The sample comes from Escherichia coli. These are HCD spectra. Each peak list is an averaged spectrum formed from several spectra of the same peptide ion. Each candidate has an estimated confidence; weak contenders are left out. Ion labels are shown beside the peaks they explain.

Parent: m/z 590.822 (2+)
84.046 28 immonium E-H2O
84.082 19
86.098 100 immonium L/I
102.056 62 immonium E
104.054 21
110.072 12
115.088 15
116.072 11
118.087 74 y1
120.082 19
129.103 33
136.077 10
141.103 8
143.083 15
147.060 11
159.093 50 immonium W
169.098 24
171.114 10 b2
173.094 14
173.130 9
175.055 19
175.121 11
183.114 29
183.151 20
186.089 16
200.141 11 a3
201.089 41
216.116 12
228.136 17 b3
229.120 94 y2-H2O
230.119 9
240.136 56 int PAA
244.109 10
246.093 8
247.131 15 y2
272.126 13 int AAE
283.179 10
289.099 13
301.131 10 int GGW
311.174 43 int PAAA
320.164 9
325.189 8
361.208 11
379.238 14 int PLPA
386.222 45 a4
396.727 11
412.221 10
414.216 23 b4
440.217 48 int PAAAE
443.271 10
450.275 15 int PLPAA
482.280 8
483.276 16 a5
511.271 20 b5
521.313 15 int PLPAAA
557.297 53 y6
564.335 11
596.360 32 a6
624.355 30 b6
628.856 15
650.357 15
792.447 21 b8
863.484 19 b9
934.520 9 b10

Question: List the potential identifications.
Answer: LGGWPLPAAAEV (0.99)

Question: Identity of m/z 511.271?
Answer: Peak at m/z 511.271, assigned b5: the first 5 residues (LGGWP), charge 1+.

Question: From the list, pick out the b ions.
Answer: b2, b3, b4, b5, b6, b8, b9 and b10.

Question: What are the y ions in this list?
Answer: y1, y2 and y6.

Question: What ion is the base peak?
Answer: The peak at m/z 86.098 is immonium L/I: the immonium ion of leucine or isoleucine.